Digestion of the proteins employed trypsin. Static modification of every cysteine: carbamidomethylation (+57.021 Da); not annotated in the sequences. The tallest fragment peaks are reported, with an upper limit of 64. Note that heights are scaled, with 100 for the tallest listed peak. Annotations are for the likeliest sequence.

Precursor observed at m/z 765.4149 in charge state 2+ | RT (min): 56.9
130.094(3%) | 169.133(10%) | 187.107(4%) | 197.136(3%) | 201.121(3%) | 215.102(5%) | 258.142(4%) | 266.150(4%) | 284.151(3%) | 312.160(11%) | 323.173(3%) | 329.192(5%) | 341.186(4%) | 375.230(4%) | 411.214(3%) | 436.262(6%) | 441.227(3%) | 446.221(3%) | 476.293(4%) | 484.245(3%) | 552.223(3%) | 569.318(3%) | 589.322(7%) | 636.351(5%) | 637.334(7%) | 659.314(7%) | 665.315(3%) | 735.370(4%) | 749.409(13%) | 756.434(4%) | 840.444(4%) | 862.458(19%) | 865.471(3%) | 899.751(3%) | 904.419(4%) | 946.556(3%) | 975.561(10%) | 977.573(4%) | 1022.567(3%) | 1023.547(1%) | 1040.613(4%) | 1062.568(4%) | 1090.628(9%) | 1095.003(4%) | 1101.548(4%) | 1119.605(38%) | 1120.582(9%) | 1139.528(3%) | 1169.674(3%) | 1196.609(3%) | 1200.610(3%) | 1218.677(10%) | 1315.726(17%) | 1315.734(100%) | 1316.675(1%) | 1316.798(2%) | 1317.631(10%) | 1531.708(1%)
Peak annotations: a2 (187.107) | b2 (215.102) | y2-H2O (258.142) | b3 (312.160) | y3 (375.230) | y7 (862.458) | y8 (975.561) | y9 (1062.568) | y10 (1119.605) | y11 (1218.677) | y12 (1315.726)
Top hit: DVPVGSIICITVEK [0.90]
Modifications: only the fixed ones | Calculated monoisotopic mass: 1528.8171 Da | Error: -1.2 ppm | Backbone bonds with an ion: 7 of 13 | Measured neutral mass: 1528.815 Da